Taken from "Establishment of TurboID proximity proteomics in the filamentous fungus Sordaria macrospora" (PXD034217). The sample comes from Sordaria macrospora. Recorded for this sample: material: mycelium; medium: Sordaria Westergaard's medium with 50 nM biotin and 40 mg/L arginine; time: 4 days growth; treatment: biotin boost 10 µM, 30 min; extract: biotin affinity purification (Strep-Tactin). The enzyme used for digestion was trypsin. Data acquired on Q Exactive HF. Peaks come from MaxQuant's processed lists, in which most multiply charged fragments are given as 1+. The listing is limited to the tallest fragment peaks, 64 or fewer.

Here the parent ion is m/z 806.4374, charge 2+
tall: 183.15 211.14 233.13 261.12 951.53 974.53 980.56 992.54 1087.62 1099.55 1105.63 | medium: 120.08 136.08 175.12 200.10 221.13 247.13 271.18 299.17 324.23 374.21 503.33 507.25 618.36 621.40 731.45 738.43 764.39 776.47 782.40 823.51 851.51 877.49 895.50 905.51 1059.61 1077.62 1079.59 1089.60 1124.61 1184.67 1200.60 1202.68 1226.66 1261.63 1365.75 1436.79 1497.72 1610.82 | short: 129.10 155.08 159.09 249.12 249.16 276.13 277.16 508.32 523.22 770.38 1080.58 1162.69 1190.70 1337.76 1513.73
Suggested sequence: PLITTIHESLPYID
P(correct): 99%
Modified residues: none; Formula: C75H118N16O23; Calculated mass: 1610.8556 Da; Bond coverage: 8 of 13; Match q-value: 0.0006; Source protein: BCAS2 protein (SMACR_03234, A0A8S8ZWN6); Location: 2-15; Organism: Sordaria macrospora; Neutral mass: 1610.860 Da; Peptide ends: one end was not made by the enzyme
Marked peaks:
* 247.13 = y_2 +ID
* 507.25 = y_4 +PY
* 211.14 = b_2 +PL
* 324.23 = b_3 +I
* 776.47 = b_7
* 905.51 = b_8 +E
* 992.54 = b_9 +S
* 1105.63 = b_10 +L
* 1202.68 = b_11 +P
* 1365.75 = b_12 +Y
* 621.40 = b_6-H2O
* 974.53 = b_9-H2O
* 1087.62 = b_10-H2O
* 1184.67 = b_11-H2O
* 183.15 = a_2
* 1337.76 = a_12
* 233.13 = internal PY-CO
* 249.16 = internal YI-CO
* 261.12 = internal PY
* 277.16 = internal YI
* 374.21 = internal LPY
* 136.08 = Imm-Y